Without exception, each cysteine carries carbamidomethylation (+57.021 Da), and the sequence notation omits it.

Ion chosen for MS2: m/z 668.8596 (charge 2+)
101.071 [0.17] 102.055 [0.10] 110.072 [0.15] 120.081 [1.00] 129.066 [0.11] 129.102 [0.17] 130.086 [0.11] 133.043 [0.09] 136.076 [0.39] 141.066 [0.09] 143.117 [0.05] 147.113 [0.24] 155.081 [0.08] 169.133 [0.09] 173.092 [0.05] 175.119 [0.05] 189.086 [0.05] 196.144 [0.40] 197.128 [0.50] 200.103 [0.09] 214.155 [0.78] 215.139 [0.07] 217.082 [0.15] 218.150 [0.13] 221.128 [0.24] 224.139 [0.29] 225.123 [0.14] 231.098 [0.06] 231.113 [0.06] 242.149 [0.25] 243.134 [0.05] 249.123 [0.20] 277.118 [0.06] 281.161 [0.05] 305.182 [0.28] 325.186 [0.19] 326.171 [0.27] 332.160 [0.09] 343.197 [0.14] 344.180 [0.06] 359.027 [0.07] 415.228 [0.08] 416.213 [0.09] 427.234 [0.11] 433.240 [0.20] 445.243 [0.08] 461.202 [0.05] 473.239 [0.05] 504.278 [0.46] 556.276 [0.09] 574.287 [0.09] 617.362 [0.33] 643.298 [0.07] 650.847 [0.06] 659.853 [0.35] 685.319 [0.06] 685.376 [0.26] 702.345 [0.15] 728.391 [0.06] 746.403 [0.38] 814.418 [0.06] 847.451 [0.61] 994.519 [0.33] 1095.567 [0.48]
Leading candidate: QLTFTEIAQSAK, 99%
PTMs: none
Molecular formula: C59H97N15O20
Error: +0.9 ppm
Bonds covered: 10 of 11
Source protein: 26S proteasome non-ATPase regulatory subunit 13 (psmd13, A0A8C4I254)
Position in protein: 292-303
Organism: Dicentrarchus labrax
Precursor neutral mass: 1335.705 Da
Order not fixed by the main ion series: Q1-L2
Labelled peaks:
101.07 → a1
102.06 → immonium E
120.08 → immonium F
129.10 → y1-H2O
130.09 → y1-NH3
147.11 → y1
197.13 → int LT-H2O
200.10 → int AQ
214.16 → a2
215.14 → int LT
218.15 → y2
221.13 → int TF-CO
224.14 → b2-H2O
225.12 → b2-NH3
231.10 → int TE
231.11 → int TF-H2O
242.15 → b2
243.13 → int EI
249.12 → int TF
305.18 → y3
325.19 → b3-H2O
326.17 → b3-NH3
343.20 → b3
344.18 → int TEI
415.23 → y4-H2O
416.21 → y4-NH3
433.24 → y4
473.24 → b4-NH3
504.28 → y5
574.29 → b5-NH3
617.36 → y6
659.85 → precursor-H2O++
702.35 → b6-H2O
728.39 → y7-H2O
746.40 → y7
847.45 → y8
994.52 → y9
1095.57 → y10

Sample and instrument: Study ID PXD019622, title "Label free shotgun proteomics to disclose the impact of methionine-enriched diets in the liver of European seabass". The sample was taken from Dicentrarchus labrax. The sample: material: liver; time: 85 days of feeding. Proteolytic enzyme: trypsin. Source instrument: Q Exactive.